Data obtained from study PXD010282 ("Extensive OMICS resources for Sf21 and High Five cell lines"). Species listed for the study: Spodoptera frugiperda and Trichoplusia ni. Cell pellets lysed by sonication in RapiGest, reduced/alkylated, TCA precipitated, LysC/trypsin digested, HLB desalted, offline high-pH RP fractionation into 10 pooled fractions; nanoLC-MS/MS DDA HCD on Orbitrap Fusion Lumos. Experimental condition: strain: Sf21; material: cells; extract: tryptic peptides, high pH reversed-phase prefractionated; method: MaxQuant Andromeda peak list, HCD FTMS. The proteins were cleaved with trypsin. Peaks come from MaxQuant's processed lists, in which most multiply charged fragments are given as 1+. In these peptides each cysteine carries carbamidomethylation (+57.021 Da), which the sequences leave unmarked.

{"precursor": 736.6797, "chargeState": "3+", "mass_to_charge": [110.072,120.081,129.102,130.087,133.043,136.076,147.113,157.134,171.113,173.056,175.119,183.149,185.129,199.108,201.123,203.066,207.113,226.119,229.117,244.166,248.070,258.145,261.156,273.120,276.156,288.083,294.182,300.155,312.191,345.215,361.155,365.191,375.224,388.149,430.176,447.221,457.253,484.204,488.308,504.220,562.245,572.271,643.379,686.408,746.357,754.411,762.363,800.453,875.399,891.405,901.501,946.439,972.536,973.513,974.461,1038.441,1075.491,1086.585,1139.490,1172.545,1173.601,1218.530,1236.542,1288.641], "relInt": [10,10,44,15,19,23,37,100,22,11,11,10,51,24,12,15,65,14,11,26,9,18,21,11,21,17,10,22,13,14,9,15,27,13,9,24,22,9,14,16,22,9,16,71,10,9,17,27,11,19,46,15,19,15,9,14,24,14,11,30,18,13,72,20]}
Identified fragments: 129.10 (y1-H2O+), 130.09 (y1-NH3+), 133.04 (imm C(cam)), 136.08 (imm Y), 147.11 (y1+), 173.06 (b2+), 244.17 (y2+), 288.08 (b3+), 345.22 (y3+), 643.38 (y6+), 754.41 (y7-NH3+)
Call: DGDYNKPITACSDQGIQTPK 0.90
Chemical formula: C92H146N26O35S
Matched intensity: 17%
Bond coverage: 6 of 19
Order taken from the database: D1-G2, Y4-Q14, G15-Q17